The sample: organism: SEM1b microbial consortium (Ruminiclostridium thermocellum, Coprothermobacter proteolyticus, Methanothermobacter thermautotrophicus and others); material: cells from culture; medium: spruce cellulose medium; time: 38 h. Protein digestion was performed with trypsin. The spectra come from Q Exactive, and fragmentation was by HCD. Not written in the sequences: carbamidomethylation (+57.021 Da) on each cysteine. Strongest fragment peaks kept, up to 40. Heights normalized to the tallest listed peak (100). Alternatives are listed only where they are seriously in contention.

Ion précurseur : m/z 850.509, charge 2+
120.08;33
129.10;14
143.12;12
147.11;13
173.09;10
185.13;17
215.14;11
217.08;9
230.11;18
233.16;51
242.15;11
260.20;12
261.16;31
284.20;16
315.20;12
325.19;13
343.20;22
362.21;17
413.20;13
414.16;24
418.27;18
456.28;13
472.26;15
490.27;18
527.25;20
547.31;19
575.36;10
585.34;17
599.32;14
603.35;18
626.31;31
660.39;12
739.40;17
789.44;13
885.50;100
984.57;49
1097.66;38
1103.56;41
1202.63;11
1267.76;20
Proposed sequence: FITAGLIVPNSDIVIK (0.99)
Elemental formula: C80H134N18O22 | Calculated mass: 1698.9920 Da | Backbone bonds with an ion: 9 of 15 | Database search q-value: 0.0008 | From protein: 3-phosphoshikimate 1-carboxyvinyltransferase (aroA, A3DGD9) | Residues: 237-252
Annotated peaks: y1 = 147.11, y2 = 260.20, y8 = 885.50, y9 = 984.57, y10 = 1097.66, y12 = 1267.76, b2 = 261.16, b3 = 362.21, b5 = 490.27, b6 = 603.35, y1-18 = 129.10, b5-18 = 472.26, b6-18 = 585.34, a2 = 233.16, a6 = 575.36, internal TA = 173.09, internal IT = 215.14, internal TAG = 230.11, internal AGL = 242.15, internal GLI = 284.20, internal ITAG = 343.20, internal PNSD = 414.16, internal PNSDI = 527.25, internal PNSDIV = 626.31, imm F = 120.08